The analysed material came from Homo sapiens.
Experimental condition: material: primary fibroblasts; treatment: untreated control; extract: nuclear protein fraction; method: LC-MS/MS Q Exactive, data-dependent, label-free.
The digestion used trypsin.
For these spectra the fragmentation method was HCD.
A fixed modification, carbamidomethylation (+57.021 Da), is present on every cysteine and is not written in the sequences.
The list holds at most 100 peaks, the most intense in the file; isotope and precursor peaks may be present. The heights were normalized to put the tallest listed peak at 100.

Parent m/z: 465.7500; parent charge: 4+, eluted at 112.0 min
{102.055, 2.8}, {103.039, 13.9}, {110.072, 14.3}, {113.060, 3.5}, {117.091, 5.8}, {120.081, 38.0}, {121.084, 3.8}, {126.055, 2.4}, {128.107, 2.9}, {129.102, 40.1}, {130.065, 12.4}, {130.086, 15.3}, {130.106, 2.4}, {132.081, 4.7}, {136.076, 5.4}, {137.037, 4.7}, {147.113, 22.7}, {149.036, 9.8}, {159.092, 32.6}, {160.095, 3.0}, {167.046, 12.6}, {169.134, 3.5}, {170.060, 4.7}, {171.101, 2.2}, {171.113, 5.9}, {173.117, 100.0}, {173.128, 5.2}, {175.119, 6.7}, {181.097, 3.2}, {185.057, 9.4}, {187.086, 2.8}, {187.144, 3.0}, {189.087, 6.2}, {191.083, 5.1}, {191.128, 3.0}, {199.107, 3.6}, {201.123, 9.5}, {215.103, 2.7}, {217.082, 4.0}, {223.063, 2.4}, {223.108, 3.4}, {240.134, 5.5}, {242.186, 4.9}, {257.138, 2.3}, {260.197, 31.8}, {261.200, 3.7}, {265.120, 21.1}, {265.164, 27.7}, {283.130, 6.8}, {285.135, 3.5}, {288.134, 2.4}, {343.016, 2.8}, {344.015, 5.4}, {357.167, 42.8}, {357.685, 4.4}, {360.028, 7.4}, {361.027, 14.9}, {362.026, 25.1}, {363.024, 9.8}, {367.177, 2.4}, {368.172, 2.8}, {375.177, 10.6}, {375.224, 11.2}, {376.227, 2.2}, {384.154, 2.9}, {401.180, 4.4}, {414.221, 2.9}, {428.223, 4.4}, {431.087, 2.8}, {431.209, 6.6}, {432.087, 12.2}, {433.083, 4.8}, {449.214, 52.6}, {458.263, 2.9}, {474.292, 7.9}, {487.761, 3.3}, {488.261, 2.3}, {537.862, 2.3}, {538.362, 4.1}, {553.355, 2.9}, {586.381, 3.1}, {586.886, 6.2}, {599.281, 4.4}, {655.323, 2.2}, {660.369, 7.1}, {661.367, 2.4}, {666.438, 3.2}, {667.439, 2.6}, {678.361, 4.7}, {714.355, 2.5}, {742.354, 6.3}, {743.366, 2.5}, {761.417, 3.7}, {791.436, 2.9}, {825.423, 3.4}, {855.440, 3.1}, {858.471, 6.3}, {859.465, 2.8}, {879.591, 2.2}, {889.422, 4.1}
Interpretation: LSEKIM[Oxidation]HFPTWVDLK
ID confidence: very high, 99%
Mods: oxidation on M6
Chemical formula: C87H134N20O23S
Precursor error: +3.1 ppm
Bonds covered: 10 of 14
Taxon: Homo sapiens
Residues the ladder does not order: L1-S2, E3-K4, I5-H7
Assignments: {"102.055": "imm(E)", "110.072": "imm(H)", "120.081": "imm(F)", "121.084": "imm(F) isotope", "129.102": "y1-H2O", "130.086": "y1-NH3", "130.106": "y1-H2O isotope", "147.113": "y1", "159.092": "imm(W)", "160.095": "imm(W) isotope", "173.128": "a2", "201.123": "b2", "242.186": "y2-H2O", "260.197": "y2", "261.200": "y2 isotope", "375.224": "y3", "376.227": "y3 isotope", "401.180": "int. WVD", "428.223": "b7++", "458.263": "b4", "474.292": "y4", "599.281": "int. PTWVD", "660.369": "y5", "661.367": "y5 isotope", "761.417": "y6", "791.436": "b7-CH4SO", "855.440": "b7", "858.471": "y7"}